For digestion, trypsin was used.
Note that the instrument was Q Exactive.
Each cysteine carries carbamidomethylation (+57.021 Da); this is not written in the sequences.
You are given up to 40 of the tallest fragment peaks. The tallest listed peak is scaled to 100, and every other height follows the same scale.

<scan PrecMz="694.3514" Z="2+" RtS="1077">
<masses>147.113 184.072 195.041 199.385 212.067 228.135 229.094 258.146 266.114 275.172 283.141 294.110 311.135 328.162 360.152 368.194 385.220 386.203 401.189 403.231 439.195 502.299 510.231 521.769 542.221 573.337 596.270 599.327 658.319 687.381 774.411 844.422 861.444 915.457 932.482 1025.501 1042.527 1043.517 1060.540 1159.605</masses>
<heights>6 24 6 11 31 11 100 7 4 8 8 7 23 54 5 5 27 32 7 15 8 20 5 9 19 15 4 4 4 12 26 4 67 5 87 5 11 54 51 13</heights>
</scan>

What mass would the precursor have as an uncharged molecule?
By the relation M = (m/z − 1.00728) × 2, M is 1386.688 Da.

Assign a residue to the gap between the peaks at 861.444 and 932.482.
The difference is 71.038, which corresponds to alanine (A), residue mass 71.037.

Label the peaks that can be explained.
147.113 y1, 212.067 b2-17, 228.135 VQ internal, 229.094 b2, 258.146 y2-17, 275.172 y2, 311.135 b3-17, 328.162 b3, 360.152 ASSN internal, 385.220 y3-18, 386.203 y3-17, 403.231 y3, 439.195 b4-17, 502.299 y4, 510.231 b5-17, 521.769 y10-18^2, 573.337 y5, 687.381 y6, 774.411 y7, 844.422 y8-17, 861.444 y8, 915.457 y9-17, 932.482 y9, 1042.527 y10-18, 1043.517 y10-17, 1060.540 y10, 1159.605 y11

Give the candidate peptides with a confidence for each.
NNVQASSNAVQQK
Certainty: high, 99%

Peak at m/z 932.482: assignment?
The peak at m/z 932.482 comes from y9, that is, the last 9 residues (ASSNAVQQK), charge 1+.

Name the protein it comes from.
Leucine-rich repeat domain-containing protein (FUT82_12965, A0A0B7GU73, Treponema phagedenis), residues 41 to 53.

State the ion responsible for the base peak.
The peak at m/z 229.094 is b2: the first 2 residues (NN), charge 1+.